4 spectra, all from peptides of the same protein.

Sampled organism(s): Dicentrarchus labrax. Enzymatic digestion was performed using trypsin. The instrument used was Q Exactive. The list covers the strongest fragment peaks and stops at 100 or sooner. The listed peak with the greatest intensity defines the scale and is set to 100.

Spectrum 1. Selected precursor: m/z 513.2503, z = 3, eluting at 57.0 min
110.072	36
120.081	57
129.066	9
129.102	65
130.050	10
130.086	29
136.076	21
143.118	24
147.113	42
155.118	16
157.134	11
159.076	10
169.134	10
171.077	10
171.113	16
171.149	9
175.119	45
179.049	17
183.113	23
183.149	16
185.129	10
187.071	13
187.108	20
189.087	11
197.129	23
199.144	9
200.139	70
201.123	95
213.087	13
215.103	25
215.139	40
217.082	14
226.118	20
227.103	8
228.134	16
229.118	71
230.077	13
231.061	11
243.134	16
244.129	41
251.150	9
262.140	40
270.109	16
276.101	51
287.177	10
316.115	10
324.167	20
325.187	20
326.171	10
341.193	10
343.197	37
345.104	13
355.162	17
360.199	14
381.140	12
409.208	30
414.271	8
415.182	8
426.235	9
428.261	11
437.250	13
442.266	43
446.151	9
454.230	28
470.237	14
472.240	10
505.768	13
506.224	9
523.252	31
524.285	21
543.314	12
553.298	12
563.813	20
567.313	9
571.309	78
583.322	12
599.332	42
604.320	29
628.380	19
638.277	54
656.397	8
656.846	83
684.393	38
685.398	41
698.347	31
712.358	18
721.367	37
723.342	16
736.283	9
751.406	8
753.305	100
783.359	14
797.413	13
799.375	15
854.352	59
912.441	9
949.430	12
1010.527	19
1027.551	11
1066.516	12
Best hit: KDVVELTDDNFDK (99%)
Peak annotations:
| m/z | ion |
|---|---|
| 753.305 | y6 |
| 571.309 | b5 |
| 129.102 | y1-H2O |
| 854.352 | y7 |
| 120.081 | Imm-F |
| 638.277 | y5 |
| 442.266 | b4 |
| 147.113 | y1 |
| 244.129 | b2 |
| 262.140 | y2 |
| 684.393 | b6 |
| 343.197 | b3 |
| 523.252 | y4 |
| 409.208 | y3 |
| 130.086 | y1-NH3 |
| 325.187 | b3-H2O |
| 226.118 | b2-H2O |
| 345.104 | int(DDN) |
| 949.430 | y8-H2O |
| 543.314 | a5 |
| 553.298 | b5-H2O |
| 326.171 | b3-NH3 |
| 446.151 | int(TDDN) |
| 736.283 | y6-NH3 |
| 506.224 | y4-NH3 |
| 227.103 | b2-NH3 |
| 414.271 | a4 |
| 656.397 | a6 |

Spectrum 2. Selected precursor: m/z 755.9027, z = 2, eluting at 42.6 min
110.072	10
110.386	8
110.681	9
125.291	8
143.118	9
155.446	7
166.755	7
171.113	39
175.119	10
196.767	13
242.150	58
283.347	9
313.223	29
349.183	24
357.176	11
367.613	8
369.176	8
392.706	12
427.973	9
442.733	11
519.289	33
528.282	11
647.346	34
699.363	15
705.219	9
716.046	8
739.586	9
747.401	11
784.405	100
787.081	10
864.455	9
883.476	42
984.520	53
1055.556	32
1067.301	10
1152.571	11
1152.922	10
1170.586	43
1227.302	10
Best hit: LGAVDATVHQAVSSR (99%)
Peak annotations:
| m/z | ion |
|---|---|
| 784.405 | y7 |
| 242.150 | b3 |
| 984.520 | y9 |
| 1170.586 | y11 |
| 883.476 | y8 |
| 171.113 | b2 |
| 647.346 | y6 |
| 519.289 | y5 |
| 1055.556 | y10 |
| 349.183 | y3 |
| 699.363 | y14²⁺ |
| 392.706 | y7²⁺ |
| 357.176 | int(AVDA) |
| 528.282 | y10²⁺ |
| 1152.571 | y11-H2O |
| 175.119 | y1 |
| 110.072 | Imm-H |
| 864.455 | b9 |
| 143.118 | a2 |

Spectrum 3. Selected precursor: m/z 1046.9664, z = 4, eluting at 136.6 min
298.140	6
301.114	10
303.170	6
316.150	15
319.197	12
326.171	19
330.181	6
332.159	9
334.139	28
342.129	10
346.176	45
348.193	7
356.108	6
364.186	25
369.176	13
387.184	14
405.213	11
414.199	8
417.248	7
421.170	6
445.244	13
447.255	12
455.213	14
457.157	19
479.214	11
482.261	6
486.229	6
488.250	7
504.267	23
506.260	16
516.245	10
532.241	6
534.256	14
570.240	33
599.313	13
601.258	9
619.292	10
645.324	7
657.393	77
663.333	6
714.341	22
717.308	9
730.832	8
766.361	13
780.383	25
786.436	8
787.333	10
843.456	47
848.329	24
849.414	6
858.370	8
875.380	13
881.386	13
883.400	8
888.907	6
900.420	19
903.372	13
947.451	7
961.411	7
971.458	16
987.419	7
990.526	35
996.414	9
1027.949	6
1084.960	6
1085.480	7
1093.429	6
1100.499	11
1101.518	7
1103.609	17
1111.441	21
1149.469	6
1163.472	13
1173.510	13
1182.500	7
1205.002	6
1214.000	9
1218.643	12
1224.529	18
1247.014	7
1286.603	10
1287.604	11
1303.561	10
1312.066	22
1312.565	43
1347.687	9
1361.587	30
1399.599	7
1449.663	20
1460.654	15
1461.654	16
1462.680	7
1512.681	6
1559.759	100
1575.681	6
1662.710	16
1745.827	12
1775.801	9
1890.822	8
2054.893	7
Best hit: IYSVEAWDGKDGQLPVEEDYDLSDVHLDDDFDKDEL (99%)
Peak annotations:
| m/z | ion |
|---|---|
| 346.176 | b3-H2O |
| 1312.565 | y22²⁺+i |
| 570.240 | int(PVEED) |
| 1361.587 | y11 |
| 364.186 | b3 |
| 504.267 | y4 |
| 1312.066 | y22²⁺ |
| 1111.441 | y9 |
| 1449.663 | b13 |
| 326.171 | int(PVE) |
| 1224.529 | y10 |
| 1461.654 | y12+i |
| 1662.710 | y14 |
| 316.150 | int(SVE) |
| 1460.654 | y12 |
| 387.184 | int(SVEA) |
| 455.213 | int(PVEE) |
| 445.244 | b4-H2O |
| 766.361 | y6 |
| 881.386 | y7 |
| 479.214 | int(YSVE) |
| 619.292 | y5 |
| 301.114 | int(DGQ) |
| 1775.801 | y15 |
| 996.414 | y8 |
| 1214.000 | y20²⁺ |
| 414.199 | int(DGQL) |
| 730.832 | y12²⁺ |
| 1890.822 | y16 |
| 645.324 | b6-H2O |
| 1575.681 | y13 |
| 1084.960 | y18²⁺ |
| 1093.429 | y9-H2O |
| 663.333 | b6 |
| 849.414 | b7 |
| 298.140 | int(SVE-H2O) |
| 1205.002 | y20-H2O²⁺ |

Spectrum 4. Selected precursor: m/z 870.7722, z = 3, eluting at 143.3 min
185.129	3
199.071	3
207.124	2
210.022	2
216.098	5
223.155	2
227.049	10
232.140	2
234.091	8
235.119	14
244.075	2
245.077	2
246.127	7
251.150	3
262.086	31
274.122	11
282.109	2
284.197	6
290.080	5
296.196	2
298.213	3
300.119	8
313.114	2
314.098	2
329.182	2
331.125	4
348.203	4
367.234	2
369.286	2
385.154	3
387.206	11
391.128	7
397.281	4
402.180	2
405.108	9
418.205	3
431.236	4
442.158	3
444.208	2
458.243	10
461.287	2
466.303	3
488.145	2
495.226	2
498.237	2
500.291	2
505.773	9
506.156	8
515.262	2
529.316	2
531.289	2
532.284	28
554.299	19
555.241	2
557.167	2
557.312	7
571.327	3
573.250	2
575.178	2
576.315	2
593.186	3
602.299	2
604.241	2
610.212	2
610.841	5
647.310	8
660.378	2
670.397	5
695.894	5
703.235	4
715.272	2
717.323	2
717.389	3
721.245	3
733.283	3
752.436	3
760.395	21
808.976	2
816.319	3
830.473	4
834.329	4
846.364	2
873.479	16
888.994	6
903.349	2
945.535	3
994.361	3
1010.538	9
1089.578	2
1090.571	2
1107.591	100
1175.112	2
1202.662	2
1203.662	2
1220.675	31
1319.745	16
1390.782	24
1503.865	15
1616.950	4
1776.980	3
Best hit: TC[+57.0215]EDSQLC[+57.0215]IIAVLPHILDTGAAGR (99%)
Peak annotations:
| m/z | ion |
|---|---|
| 1107.591 | y11 |
| 1220.675 | y12 |
| 262.086 | b2 |
| 532.284 | y6 |
| 1390.782 | y14 |
| 760.395 | y8 |
| 554.299 | y11²⁺ |
| 1319.745 | y13 |
| 873.479 | y9 |
| 1503.865 | y15 |
| 235.119 | int(PH) |
| 274.122 | int(LC[+57.0215]) |
| 387.206 | int(LC[+57.0215]I) |
| 458.243 | int(C[+57.0215]IIA) |
| 505.773 | y10²⁺ |
| 1010.538 | y10 |
| 405.108 | int(C[+57.0215]ED) |
| 506.156 | b4 |
| 234.091 | a2 |
| 647.310 | y7 |
| 246.127 | int(LC[+57.0215]-CO) |
| 391.128 | b3 |
| 888.994 | y17²⁺ |
| 284.197 | int(IAV) |
| 290.080 | int(C[+57.0215]E) |
| 610.841 | y12²⁺ |
| 695.894 | y14²⁺ |
| 216.098 | int(SQ) |
| 348.203 | int(LPH) |
| 834.329 | b7 |
| 397.281 | int(IIAV) |
| 431.236 | y5 |
| 1616.950 | y16 |
| 331.125 | int(DSQ) |
| 703.235 | b6-H2O |
| 752.436 | y15²⁺ |
| 945.535 | y18²⁺ |
| 721.245 | b6 |
| 994.361 | b8 |
| 298.213 | int(IIA) |
| 185.129 | int(IA) |
| 1776.980 | y17 |
| 593.186 | b5 |
| 251.150 | int(HI) |
| 816.319 | b7-H2O |
| 461.287 | int(LPHI) |
| 313.114 | int(DSQ-H2O) |
| 808.976 | y16²⁺ |
| 207.124 | int(PH-CO) |
| 575.178 | b5-H2O |
| 1090.571 | y11-NH3 |
| 329.182 | int(SQL) |
| 223.155 | int(HI-CO) |
| 576.315 | int(PHILD) |
| 500.291 | int(LC[+57.0215]II) |
| 245.077 | int(ED) |
| 1175.112 | y22²⁺ |
| 1203.662 | y12-H2O+i |
| 444.208 | int(DSQL) |
| 1089.578 | y11-H2O |
| 244.075 | b2-H2O |
| 515.262 | y6-NH3 |
| 402.180 | int(QLC[+57.0215]) |
| 488.145 | b4-H2O |
| 232.140 | y2 |
| 660.378 | y13²⁺ |
| 1202.662 | y12-H2O |

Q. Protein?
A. Protein disulfide-isomerase A6 (pdia6, A0A8P4GEN7).

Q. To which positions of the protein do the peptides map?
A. KDVVELTDDNFDK (169-181), LGAVDATVHQAVSSR (226-240), TCEDSQLCIIAVLPHILDTGAAGR (299-322), IYSVEAWDGKDGQLPVEEDYDLSDVHLDDDFDKDEL (415-450).

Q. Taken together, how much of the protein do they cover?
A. 20% of the protein: 88 of 450 residues.